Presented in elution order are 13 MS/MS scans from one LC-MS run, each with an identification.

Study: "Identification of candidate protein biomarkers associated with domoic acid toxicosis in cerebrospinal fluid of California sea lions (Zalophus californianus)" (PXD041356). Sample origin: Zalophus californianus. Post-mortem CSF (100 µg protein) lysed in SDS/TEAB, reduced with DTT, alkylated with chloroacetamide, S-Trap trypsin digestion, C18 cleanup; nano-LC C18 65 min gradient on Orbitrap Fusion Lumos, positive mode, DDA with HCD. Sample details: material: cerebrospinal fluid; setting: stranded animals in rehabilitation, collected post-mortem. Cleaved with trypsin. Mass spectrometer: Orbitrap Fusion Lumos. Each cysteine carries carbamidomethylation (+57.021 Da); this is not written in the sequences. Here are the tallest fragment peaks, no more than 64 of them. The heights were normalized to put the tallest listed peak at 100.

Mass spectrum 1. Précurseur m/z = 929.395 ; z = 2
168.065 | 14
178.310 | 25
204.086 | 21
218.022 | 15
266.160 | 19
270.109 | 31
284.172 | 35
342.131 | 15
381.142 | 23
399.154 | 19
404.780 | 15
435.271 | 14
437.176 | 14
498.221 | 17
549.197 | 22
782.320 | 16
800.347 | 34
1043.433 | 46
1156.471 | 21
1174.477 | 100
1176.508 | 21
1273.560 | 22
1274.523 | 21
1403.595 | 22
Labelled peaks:
y2 284.17
y7 800.35
y10 1043.43
y11 1174.48
y12 1273.56
y2-H2O 266.16
y11-H2O 1156.47
b5-H2O 437.18
internal GPD 270.11
internal PDE 342.13
First choice: GQGPDEVMDGASGENEHK isolated at M+1
How sure: 90%
Modified residues: none; Chemical formula: C73H113N23O32S; Protein match: Inositol 1,4,5-trisphosphate receptor (ITPR1, A0A6J2CFP8); Observed mass: 1856.775 Da (M+1 peak)

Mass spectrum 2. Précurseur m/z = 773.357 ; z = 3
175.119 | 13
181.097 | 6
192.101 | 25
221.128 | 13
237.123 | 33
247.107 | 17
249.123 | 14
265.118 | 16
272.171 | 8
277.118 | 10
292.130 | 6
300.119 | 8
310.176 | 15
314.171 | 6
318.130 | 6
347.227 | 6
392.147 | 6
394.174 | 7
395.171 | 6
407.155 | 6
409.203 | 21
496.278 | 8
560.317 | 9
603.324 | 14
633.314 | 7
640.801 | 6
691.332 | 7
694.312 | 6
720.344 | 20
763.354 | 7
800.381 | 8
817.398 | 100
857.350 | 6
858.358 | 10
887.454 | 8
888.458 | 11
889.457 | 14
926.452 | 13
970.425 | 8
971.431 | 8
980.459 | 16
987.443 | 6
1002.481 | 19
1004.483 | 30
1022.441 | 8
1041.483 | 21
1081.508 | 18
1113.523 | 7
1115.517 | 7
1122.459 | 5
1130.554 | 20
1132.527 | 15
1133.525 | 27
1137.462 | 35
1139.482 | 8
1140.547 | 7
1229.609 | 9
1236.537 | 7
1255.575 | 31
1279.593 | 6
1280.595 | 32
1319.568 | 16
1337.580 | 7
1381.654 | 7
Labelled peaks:
y1 175.12
y5 633.31
y6 720.34
y7 817.40
y7(2+) 409.20
y8 980.46
y9 1081.51
b5 603.32
b6 763.35
b9 1022.44
b10 1137.46
b11 1236.54
b12 1337.58
b12-H2O 1319.57
First choice: SRYPVCGSDDVTYPSGCQLR isolated at M+1
How sure: 90%
Modified residues: only the fixed ones; Chemical formula: C96H149N29O34S2; Protein match: Insulin-like growth factor-binding protein 7 (IGFBP7, A0A6J2DG20); Observed mass: 2317.049 Da (M+1 peak)

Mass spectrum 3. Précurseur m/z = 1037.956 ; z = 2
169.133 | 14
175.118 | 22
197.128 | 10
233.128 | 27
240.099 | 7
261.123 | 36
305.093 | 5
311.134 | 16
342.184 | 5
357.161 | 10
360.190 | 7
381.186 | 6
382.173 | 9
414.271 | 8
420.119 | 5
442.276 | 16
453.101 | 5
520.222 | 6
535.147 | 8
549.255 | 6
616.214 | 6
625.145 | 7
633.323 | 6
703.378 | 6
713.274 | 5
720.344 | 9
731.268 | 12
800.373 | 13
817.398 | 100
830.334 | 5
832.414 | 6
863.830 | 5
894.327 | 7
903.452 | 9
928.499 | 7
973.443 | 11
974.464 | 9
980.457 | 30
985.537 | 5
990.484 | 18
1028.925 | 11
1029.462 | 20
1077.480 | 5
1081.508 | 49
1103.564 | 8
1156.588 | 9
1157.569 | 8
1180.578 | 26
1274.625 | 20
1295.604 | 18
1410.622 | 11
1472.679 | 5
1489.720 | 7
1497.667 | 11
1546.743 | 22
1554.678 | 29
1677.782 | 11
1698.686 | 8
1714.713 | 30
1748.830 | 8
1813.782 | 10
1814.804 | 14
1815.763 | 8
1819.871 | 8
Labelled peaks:
y1 175.12
y6 720.34
y7 817.40
y8 980.46
y9 1081.51
y10 1180.58
y11 1295.60
y12 1410.62
y13 1497.67
y14 1554.68
y15 1714.71
y16 1813.78
b2 261.12
b3 360.19
b4 520.22
b8 894.33
y7-NH3 800.37
b3-H2O 342.18
a2 233.13
internal PV-CO 169.13
internal PV 197.13
internal CGS 305.09
internal PVC 357.16
internal CGSD 420.12
First choice: YPVCGSDDVTYPSGCQLR isolated at M+1
How sure: 99%
Modified residues: only the fixed ones; Chemical formula: C87H132N24O31S2; Protein match: Insulin-like growth factor-binding protein 7 (IGFBP7, A0A6J2DG20); Observed mass: 2073.897 Da (M+1 peak)

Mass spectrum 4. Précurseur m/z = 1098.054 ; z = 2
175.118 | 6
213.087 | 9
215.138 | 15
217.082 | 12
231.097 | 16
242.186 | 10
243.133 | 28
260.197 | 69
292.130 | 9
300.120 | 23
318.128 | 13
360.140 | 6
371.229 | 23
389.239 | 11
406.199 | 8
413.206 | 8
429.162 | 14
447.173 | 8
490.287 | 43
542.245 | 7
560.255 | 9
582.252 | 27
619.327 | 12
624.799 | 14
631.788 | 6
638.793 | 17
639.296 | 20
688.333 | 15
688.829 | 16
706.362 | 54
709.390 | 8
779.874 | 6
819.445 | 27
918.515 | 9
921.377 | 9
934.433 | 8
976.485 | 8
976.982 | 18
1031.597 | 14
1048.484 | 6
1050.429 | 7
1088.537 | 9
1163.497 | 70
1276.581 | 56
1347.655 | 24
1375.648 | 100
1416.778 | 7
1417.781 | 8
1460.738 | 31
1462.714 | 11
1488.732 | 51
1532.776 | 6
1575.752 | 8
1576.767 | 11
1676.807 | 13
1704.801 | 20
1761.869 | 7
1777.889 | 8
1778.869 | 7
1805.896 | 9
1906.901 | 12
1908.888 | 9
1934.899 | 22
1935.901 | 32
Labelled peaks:
y2 260.20
y3 389.24
y4 490.29
y5 619.33
y6 706.36
y7 819.45
y8 918.52
y9 1031.60
y12 1416.78
y16(2+) 976.49
b2 243.13
b3 406.20
b7 934.43
b9 1163.50
b9(2+) 582.25
b10 1276.58
b10(2+) 638.79
b11 1375.65
b11(2+) 688.33
b12 1488.73
b13 1575.75
b14 1704.80
b16 1934.90
y2-H2O 242.19
y3-H2O 371.23
b13-NH3(2+) 779.87
a2 215.14
a11 1347.66
a12 1460.74
a14 1676.81
a16 1906.90
precursor-H2O(2+) 1088.54
internal ET-H2O 213.09
internal SE 217.08
internal ET 231.10
internal YQ 292.13
internal SET-H2O 300.12
internal SET 318.13
internal ETE 360.14
internal SETE 447.17
b10(2+) M+1 639.30
b11(2+) M+1 688.83
y16(2+) M+1 976.98
y12 M+1 1417.78
b13 M+1 1576.77
b16 M+1 1935.90
First choice: IEYQEDRNDLVISETELK isolated at M+1
How sure: 99%
Modified residues: none; Chemical formula: C94H152N24O36; Protein match: Adenylyl cyclase-associated protein (CAP2, A0A6J2DQX0); Observed mass: 2194.093 Da (M+1 peak)

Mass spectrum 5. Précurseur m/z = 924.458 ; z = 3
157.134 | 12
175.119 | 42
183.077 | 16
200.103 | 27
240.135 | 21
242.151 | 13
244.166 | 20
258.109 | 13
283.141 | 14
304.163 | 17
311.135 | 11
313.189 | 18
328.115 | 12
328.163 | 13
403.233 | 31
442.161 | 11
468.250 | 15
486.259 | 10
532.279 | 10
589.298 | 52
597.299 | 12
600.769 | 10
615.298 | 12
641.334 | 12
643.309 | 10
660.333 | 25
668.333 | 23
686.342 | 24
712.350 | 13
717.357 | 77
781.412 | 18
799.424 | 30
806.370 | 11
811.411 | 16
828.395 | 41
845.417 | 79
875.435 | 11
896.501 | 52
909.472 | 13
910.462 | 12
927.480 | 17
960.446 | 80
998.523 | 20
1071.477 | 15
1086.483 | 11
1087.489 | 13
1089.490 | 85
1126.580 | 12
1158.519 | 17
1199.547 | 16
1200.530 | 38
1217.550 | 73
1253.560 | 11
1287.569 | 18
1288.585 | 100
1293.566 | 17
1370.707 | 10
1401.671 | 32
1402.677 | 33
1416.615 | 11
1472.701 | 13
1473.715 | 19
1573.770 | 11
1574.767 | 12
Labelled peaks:
y1 175.12
y2 304.16
y3 403.23
y4 532.28
y5 589.30
y6 660.33
y7 717.36
y8 845.42
y9 960.45
y10 1089.49
y11 1217.55
y12 1288.59
y13 1401.67
y14 1472.70
y15 1573.77
b4 486.26
b5 615.30
b6 686.34
b7 799.42
b8 927.48
b9 998.52
b10 1126.58
y6-NH3 643.31
y8-NH3 828.40
y10-H2O 1071.48
y11-H2O 1199.55
y11-NH3 1200.53
y11-NH3(2+) 600.77
b2-H2O 240.14
b4-H2O 468.25
b6-H2O 668.33
b7-H2O 781.41
b8-H2O 909.47
b8-NH3 910.46
internal QA 200.10
internal IQ 242.15
internal QE 258.11
internal AIQ 313.19
internal QAQ 328.16
y13 M+1 1402.68
y14 M+1 1473.72
y15 M+1 1574.77
First choice: EKEVEAIQAQATALAQEDQGAGEVER isolated at M+1
How sure: 99%
Modified residues: none; Chemical formula: C114H188N34O46; Protein match: Spectrin beta chain (SPTBN2, A0A6P9EVW2); Observed mass: 2770.352 Da (M+1 peak)

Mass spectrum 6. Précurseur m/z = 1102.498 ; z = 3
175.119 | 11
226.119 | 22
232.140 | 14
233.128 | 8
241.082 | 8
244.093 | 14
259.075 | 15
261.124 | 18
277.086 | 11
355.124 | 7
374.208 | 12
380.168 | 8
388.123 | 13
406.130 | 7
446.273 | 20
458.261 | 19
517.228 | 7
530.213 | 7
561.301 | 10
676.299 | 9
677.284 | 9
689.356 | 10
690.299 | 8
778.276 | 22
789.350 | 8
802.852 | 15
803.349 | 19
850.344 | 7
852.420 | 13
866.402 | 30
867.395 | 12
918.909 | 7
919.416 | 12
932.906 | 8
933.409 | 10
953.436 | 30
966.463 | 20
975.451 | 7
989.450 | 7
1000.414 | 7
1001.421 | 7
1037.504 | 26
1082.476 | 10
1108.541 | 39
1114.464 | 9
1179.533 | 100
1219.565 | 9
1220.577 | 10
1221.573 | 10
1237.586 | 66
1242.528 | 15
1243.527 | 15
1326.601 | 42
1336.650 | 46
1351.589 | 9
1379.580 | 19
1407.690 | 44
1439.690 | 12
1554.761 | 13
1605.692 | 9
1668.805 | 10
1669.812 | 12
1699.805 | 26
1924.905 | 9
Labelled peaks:
y1 175.12
y8 866.40
y9 953.44
y10 1082.48
y11 1179.53
y12 1326.60
y13 1439.69
y15 1699.81
y17 1924.91
b5 530.21
b6 677.28
b8 1000.41
b9 1114.46
b10 1242.53
b11 1379.58
b11(2+) 690.30
b13(2+) 802.85
b15(2+) 932.91
b16(2+) 989.45
b20(2+) 1219.57
a11 1351.59
internal PYI 374.21
internal HNQ 380.17
internal HNQH 517.23
b13(2+) M+1 803.35
b15(2+) M+1 933.41
b8 M+1 1001.42
b10 M+1 1243.53
First choice: AAEEEFWHNQHPQPYIFPESPGGTSYER isolated at M+2
How sure: 98%
Modified residues: none; Chemical formula: C150H203N39O47; Protein match: NADH dehydrogenase [ubiquinone] 1 beta subcomplex subunit 9 (NDUFB9, A0A6J2F6S5); Observed mass: 3304.472 Da (M+2 peak)

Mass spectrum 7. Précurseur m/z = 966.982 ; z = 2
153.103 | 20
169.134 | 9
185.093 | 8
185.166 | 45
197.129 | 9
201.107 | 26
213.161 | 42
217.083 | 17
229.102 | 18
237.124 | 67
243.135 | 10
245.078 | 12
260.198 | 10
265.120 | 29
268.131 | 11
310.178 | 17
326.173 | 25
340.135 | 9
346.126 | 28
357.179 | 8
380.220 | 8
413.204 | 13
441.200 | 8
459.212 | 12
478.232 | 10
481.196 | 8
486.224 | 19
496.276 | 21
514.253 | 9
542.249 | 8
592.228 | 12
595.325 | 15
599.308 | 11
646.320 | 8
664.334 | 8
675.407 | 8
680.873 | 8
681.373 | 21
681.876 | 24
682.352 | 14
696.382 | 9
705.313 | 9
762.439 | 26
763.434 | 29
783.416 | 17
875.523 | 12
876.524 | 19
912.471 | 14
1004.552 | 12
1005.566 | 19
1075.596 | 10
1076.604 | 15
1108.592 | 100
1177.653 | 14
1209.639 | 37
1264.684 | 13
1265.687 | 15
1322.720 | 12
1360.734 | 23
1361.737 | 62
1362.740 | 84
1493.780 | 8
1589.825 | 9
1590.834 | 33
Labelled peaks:
y2 310.18
y4 496.28
y6 696.38
y7 783.42
y8 912.47
y10 1108.59
y11 1209.64
y12 1322.72
b2 265.12
b4 481.20
b5-H2O 592.23
b6-H2O 705.31
a2 237.12
internal PVE 326.17
internal TDE 346.13
internal PVES 413.20
internal TDEL 459.21
internal PVEST 514.25
First choice: TYTDELTPVESTVSVYK isolated at M+1
How sure: 99%
Modified residues: none; Chemical formula: C86H134N18O32; Protein match: NADH dehydrogenase [ubiquinone] iron-sulfur protein 3, mitochondrial (NDUFS3, A0A6J2BWN7); Observed mass: 1931.949 Da (M+1 peak)

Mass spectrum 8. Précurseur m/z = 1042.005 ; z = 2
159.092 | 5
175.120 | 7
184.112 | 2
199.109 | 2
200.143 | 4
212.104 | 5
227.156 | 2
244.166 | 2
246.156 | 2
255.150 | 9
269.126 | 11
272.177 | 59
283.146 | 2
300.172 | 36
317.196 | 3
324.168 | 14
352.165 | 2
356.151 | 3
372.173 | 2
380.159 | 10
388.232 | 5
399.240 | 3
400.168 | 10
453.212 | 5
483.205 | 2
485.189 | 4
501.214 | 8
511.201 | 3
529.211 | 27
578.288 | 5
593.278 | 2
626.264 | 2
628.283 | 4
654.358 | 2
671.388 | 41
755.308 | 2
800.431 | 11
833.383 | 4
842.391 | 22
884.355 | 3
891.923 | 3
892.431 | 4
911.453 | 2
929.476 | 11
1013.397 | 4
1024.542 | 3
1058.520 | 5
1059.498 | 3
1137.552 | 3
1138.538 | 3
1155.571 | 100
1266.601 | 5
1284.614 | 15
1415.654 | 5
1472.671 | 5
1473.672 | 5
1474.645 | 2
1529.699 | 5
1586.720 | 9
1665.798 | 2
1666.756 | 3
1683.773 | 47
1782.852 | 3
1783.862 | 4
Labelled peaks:
y1 175.12
y2 246.16
y3 317.20
y4 388.23
y7 671.39
y8 800.43
y9 929.48
y10 1058.52
y11 1155.57
y11(2+) 578.29
y12 1284.61
y13 1415.65
y14 1472.67
y15 1529.70
y16 1586.72
y17 1683.77
y17(2+) 842.39
y18 1782.85
y18(2+) 891.92
b2 300.17
b3 399.24
y7-NH3 654.36
y11-H2O 1137.55
y11-NH3 1138.54
y12-H2O 1266.60
y17-NH3 1666.76
y17-H2O(2+) 833.38
a2 272.18
internal PGG 212.10
internal PGGG 269.13
internal PGGGM 400.17
internal EPEE 485.19
internal PGGGME 529.21
imm. W 159.09
y18(2+) M+1 892.43
y14 M+1 1473.67
y18 M+1 1783.86
First choice: WIVPGGGMEPEEEPSVAAAR isolated at M+1
How sure: 99%
Modified residues: none; Chemical formula: C91H140N24O30S; Protein match: diphosphoinositol-polyphosphate diphosphatase (NUDT3, A0A6J2DZ48); Observed mass: 2081.995 Da (M+1 peak)

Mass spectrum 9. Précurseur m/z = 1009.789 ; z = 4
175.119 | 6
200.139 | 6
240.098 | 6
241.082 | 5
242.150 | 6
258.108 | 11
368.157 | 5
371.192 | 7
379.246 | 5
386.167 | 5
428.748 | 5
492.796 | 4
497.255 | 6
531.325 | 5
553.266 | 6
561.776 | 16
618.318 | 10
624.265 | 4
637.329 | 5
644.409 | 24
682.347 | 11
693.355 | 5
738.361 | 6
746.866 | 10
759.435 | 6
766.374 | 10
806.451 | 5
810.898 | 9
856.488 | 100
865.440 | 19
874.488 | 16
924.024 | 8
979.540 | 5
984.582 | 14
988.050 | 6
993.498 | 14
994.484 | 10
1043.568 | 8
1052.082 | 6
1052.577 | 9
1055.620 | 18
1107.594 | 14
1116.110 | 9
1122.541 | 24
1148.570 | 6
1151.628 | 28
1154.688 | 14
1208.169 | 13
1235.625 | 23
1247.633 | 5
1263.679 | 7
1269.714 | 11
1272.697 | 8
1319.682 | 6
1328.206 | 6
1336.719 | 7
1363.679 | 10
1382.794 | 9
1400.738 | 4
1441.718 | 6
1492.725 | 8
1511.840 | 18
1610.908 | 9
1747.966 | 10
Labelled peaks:
y1 175.12
y5 531.33
y6 644.41
y7 759.44
y8 856.49
y8(2+) 428.75
y9 984.58
y9(2+) 492.80
y10 1055.62
y11 1154.69
y12 1269.71
y13 1382.79
y14 1511.84
y15 1610.91
y16 1747.97
y16(2+) 874.49
y17(2+) 924.02
y18(2+) 988.05
y19(2+) 1052.08
y20(2+) 1116.11
y21(2+) 1151.63
y22(2+) 1208.17
y24(2+) 1336.72
y25(2+) 1400.74
b3 379.25
b5 637.33
b6 766.37
b7 865.44
b8 993.50
b8(2+) 497.26
b9 1122.54
b9(2+) 561.78
b10 1235.63
b10(2+) 618.32
b11 1363.68
b11(2+) 682.35
b12 1492.73
b12(2+) 746.87
b13(2+) 810.90
y18-NH3(2+) 979.54
y19-NH3(2+) 1043.57
y20-NH3(2+) 1107.59
y23-NH3(2+) 1263.68
y24-NH3(2+) 1328.21
b9-NH3(2+) 553.27
internal AK 200.14
internal QE-H2O 240.10
internal LQ 242.15
internal QE 258.11
internal QEQ-H2O 368.16
internal QEL 371.19
internal QEQ 386.17
y19(2+) M+1 1052.58
First choice: KIHEEEVQELQEQLAQQQVHVELDVAKPDLTAALR isolated at M+1
How sure: 99%
Modified residues: none; Chemical formula: C175H288N50O59; Protein match: Glial fibrillary acidic protein (LOC113907962, A0A6J2AXR3); Observed mass: 4035.127 Da (M+1 peak)

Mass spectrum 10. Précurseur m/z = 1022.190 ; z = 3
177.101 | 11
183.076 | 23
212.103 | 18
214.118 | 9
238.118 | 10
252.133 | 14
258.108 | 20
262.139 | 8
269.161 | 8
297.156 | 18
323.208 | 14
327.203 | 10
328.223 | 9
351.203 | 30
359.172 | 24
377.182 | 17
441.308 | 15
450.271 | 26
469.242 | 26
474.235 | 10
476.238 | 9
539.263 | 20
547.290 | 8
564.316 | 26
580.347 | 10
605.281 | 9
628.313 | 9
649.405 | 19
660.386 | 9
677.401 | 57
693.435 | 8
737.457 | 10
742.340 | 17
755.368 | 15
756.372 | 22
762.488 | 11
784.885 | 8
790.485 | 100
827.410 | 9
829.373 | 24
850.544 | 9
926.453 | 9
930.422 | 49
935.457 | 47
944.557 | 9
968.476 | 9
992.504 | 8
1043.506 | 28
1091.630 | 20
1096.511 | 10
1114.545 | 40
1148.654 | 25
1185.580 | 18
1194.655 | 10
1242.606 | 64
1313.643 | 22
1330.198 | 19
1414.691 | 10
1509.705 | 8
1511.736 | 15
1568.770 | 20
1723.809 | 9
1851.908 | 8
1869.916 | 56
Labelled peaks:
y2 262.14
y4 476.24
y5 605.28
y6 742.34
y7 829.37
y8 930.42
y9 1043.51
y10 1114.55
y11 1185.58
y12 1242.61
y13 1313.64
y14 1414.69
y15 1511.74
y15(2+) 756.37
y16 1568.77
y16(2+) 784.89
y19 1869.92
y19(2+) 935.46
y27(2+) 1330.20
b3 258.11
b12 1194.66
y19-H2O 1851.91
y19-H2O(2+) 926.45
b2-H2O 183.08
internal VN 214.12
internal PPG 252.13
internal VNI 327.20
internal PPGV 351.20
internal PGFG 359.17
internal PPGVV 450.27
internal PTAGAA 469.24
internal PPGVVN 564.32
internal PGVVNI 580.35
First choice: EAGFPPGVVNIIPGFGPTAGAAITSHEDVDK isolated at M+1
How sure: 99%
Modified residues: none; Chemical formula: C138H211N35O44; Observed mass: 3063.548 Da (M+1 peak)

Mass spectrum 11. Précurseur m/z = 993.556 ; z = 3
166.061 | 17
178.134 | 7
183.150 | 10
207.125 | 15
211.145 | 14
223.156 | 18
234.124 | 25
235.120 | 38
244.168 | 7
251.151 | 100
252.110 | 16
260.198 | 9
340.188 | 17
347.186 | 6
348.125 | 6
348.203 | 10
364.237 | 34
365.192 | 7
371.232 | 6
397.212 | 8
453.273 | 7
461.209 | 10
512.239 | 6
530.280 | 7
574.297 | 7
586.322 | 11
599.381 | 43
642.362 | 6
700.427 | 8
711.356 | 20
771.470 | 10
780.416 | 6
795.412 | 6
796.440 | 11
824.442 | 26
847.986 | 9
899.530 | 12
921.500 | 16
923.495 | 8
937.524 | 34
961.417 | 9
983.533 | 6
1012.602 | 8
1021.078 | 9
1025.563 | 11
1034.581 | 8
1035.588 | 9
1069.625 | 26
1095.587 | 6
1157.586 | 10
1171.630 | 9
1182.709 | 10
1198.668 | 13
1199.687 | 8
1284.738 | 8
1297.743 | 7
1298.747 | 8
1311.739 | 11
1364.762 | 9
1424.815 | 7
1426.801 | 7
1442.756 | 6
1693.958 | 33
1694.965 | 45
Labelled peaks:
y2 260.20
y5 599.38
y6 700.43
y7 771.47
y8 899.53
y9 1012.60
y10 1069.63
y11 1182.71
y12 1297.74
y13 1426.80
y16 1693.96
y19(2+) 1021.08
y22(2+) 1199.69
b2 251.15
b3 364.24
b6 711.36
b7 824.44
b8 937.52
b9 1034.58
b10 1171.63
b10(2+) 586.32
b11 1284.74
b18(2+) 983.53
y3-H2O 371.23
b20-NH3(2+) 1095.59
a2 223.16
a7 796.44
internal LP-CO 183.15
internal PH-CO 207.13
internal LP 211.15
internal PH 235.12
internal PLE 340.19
internal TDM 348.13
internal LPH 348.20
internal PGLE 397.21
internal PLEL 453.27
internal ITDM 461.21
internal PGLED 512.24
b9 M+1 1035.59
y12 M+1 1298.75
y16 M+1 1694.97
First choice: LHITDMLLPHLPGLEDLGIQATPLELK isolated at M+1
How sure: 99%
Modified residues: none; Chemical formula: C136H225N33O39S; Protein match: NADH dehydrogenase [ubiquinone] 1 alpha subcomplex subunit 9, mitochondrial (NDUFA9, A0A6J2D3V4); Observed mass: 2977.646 Da (M+1 peak)

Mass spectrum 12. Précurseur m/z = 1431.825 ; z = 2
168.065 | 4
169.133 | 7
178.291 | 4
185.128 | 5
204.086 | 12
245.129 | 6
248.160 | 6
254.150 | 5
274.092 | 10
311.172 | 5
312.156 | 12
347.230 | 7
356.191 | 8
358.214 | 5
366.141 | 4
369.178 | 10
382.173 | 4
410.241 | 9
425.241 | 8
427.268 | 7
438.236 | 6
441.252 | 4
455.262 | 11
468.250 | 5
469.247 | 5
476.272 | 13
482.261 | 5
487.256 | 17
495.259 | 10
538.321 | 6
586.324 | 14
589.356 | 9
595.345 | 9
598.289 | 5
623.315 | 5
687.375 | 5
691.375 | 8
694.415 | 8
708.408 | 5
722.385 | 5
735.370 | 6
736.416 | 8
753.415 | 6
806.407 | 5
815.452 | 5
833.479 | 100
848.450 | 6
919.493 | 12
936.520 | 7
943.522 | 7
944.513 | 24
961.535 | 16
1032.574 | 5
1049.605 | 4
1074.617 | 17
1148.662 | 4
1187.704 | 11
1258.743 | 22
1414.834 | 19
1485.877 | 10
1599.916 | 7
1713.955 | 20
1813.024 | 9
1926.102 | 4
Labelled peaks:
y2 248.16
y3 347.23
y4 476.27
y5 589.36
y6 736.42
y7 833.48
y8 961.54
y9 1074.62
y10 1187.70
y11 1258.74
y13 1414.83
y14 1485.88
y15 1599.92
y16 1713.96
y17 1813.02
y18 1926.10
b2 185.13
b4 356.19
b5 455.26
b8 708.41
b10 936.52
b11 1049.61
b12 1148.66
y8-H2O 943.52
y8-NH3 944.51
b5-NH3 438.24
b6-NH3 495.26
b8-NH3 691.38
b9-NH3 806.41
b10-NH3 919.49
b11-NH3 1032.57
a5 427.27
internal PF 245.13
internal VGP 254.15
internal PVD 312.16
internal PFL 358.21
internal GPVD 369.18
internal PVDL 425.24
internal PFLE 487.26
internal PVDLL 538.32
internal PFLEV 586.32
internal PFLEVT 687.38
First choice: ALGNVGPVDLLVNNAGVALLQPFLEVTK isolated at M+1
How sure: 90%
Modified residues: none; Chemical formula: C131H217N33O38; Protein match: L-xylulose reductase (DCXR, A0A6J2FQ35); Observed mass: 2861.635 Da (M+1 peak)

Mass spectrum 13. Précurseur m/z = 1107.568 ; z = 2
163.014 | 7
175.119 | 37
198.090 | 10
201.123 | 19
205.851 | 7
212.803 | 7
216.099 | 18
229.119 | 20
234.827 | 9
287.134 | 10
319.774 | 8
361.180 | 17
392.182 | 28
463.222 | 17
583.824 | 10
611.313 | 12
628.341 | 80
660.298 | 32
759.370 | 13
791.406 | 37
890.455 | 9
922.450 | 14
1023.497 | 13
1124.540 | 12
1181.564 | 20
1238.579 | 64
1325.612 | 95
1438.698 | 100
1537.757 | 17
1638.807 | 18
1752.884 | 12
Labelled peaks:
y1 175.12
y3 361.18
y6 628.34
y7 791.41
y8 922.45
y9 1023.50
b2 229.12
b3 392.18
b4 463.22
y6-NH3 611.31
a2 201.12
First choice: DLYANIVLSGGSTMYPGIADR isolated at M+1
How sure: 85%
Other candidates: DLYAN(deam)IVLSGGSTMYPGIADR - 5%
Modified residues: none; Chemical formula: C97H153N25O32S; Protein match: Beta-actin-like protein 2 isoform X1 (ACTBL2, A0A6J2E0Z3); Observed mass: 2213.121 Da (M+1 peak)